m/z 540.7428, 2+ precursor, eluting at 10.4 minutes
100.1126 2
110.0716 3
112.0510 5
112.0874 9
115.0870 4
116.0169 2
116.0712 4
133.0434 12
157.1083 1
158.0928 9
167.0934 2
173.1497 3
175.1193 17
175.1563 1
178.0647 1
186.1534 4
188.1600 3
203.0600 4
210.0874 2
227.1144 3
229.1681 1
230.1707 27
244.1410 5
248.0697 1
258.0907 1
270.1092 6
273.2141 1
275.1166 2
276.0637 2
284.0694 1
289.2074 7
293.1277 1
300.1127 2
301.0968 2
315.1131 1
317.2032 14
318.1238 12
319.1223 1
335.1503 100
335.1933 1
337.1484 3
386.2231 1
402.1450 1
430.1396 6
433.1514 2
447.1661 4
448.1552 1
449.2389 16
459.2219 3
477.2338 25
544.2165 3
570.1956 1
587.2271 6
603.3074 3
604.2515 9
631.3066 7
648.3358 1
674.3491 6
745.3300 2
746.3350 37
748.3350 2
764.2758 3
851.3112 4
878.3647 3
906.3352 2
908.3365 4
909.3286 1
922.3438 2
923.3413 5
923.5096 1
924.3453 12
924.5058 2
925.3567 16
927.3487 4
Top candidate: [+229.1629]-SC[+57.0215]PGDC[+57.0215]R
Conf.: 0.95
Chemical formula: C38[13C]4H70N13[15N]O15S2
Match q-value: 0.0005
Protein: Tenascin-X (TNXB, P22105)
Taxon: Homo sapiens
Fragment matches: 112.0874 Imm-R-NH3 | 133.0434 Imm-C(cam) | 157.1083 y_1-H2O | 158.0928 y_1-NH3 | 175.1193 y_1 | 230.1707 intact tag | 248.0697 DC[+57.0215]-CO internal | 258.0907 C[+57.0215]P internal | 270.1092 PGD internal | 276.0637 DC[+57.0215] internal | 289.2074 a_1 | 315.1131 C[+57.0215]PG internal | 317.2032 b_1 | 318.1238 y_2-NH3 | 335.1503 y_2 | 430.1396 C[+57.0215]PGD internal | 433.1514 y_3-NH3 | 449.2389 a_2 | 459.2219 b_2-H2O | 477.2338 b_2 | 587.2271 y_5-NH3 | 604.2515 y_5 | 631.3066 b_4 | 746.3350 b_5 | 764.2758 y_6

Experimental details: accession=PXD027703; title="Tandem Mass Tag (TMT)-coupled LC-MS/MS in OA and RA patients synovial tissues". The biological material was derived from Homo sapiens. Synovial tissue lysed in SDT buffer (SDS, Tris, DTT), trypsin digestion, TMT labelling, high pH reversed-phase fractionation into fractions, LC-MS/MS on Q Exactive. The proteins had been digested by trypsin. Measured on Q Exactive (HCD).